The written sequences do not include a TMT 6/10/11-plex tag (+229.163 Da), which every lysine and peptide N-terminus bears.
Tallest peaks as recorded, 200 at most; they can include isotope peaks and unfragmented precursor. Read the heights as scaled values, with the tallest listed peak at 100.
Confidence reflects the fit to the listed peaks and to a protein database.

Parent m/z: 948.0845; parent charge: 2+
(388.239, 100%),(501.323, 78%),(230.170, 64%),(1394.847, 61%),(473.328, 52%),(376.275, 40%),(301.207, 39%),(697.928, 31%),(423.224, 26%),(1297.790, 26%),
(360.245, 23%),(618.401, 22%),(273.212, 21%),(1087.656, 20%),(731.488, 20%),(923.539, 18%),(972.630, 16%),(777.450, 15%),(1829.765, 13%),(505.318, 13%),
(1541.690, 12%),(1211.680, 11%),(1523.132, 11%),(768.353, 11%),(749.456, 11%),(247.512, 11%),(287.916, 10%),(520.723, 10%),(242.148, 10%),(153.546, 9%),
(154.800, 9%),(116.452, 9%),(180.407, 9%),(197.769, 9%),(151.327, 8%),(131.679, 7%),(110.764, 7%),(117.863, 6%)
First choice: ASLPPLDLQLLEK 99%
Calculated monoisotopic mass: 1894.1545 Da
Explained intensity: 78%
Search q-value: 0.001
Source protein: Pyruvate carboxylase (PC, A0A8C0SH61)
Order taken from the database: P5-L6, L8-Q9
Fragment assignments:
376.275	y1
505.318	y2
618.401	y3
731.488	y4
972.630	y6
1087.656	y7
1297.790	y9
1394.847	y10
697.928	y10^2+
301.207	b1
388.239	b2
501.323	b3
923.539	b7
273.212	a1
360.245	a2
473.328	a3
242.148	int. LQ
423.224	int. PPLD
230.170	whole tag

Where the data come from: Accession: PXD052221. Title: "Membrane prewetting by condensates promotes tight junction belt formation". Organism(s): Canis lupus familiaris. Sample conditions: strain: MDCK-II. Digestion protease: trypsin. Acquisition was done on Orbitrap Fusion Lumos.